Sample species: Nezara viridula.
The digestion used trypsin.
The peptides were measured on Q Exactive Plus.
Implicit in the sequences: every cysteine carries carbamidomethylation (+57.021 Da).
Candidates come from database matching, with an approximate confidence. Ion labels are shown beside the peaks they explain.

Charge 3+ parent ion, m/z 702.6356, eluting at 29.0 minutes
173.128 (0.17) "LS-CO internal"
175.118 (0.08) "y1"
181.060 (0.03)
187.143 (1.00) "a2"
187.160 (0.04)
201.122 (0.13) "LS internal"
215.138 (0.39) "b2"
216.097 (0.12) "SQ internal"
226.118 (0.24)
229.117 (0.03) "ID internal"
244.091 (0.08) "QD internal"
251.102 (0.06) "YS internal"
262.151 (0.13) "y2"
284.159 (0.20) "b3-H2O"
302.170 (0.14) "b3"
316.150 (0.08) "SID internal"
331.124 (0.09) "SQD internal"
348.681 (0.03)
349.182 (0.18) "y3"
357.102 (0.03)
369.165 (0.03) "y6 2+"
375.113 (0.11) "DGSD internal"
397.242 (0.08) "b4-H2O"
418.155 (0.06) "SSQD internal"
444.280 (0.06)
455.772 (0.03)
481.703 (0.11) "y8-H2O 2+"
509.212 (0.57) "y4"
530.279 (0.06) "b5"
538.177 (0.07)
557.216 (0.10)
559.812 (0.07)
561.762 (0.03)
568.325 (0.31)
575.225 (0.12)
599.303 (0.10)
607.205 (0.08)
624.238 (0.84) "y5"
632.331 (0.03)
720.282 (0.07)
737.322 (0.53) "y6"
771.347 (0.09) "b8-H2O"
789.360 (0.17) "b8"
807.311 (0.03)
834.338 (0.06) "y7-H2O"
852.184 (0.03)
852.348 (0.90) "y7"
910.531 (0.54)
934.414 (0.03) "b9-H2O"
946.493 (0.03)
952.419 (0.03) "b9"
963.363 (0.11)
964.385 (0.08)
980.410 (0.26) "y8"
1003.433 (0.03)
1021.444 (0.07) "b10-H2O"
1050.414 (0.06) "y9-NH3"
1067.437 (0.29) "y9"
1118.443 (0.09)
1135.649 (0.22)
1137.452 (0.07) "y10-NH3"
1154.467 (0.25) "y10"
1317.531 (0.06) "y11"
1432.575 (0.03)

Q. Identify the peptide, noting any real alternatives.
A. TLSIDGSDYSSQDLDCSSR (99%)

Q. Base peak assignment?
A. For m/z 187.143, the assignment is a2: the first 2 residues (TL), charge 1+, minus CO.

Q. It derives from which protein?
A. Uncharacterized protein (NEZAVI_LOCUS12840, A0A9P0HLX6), residues 132 to 150.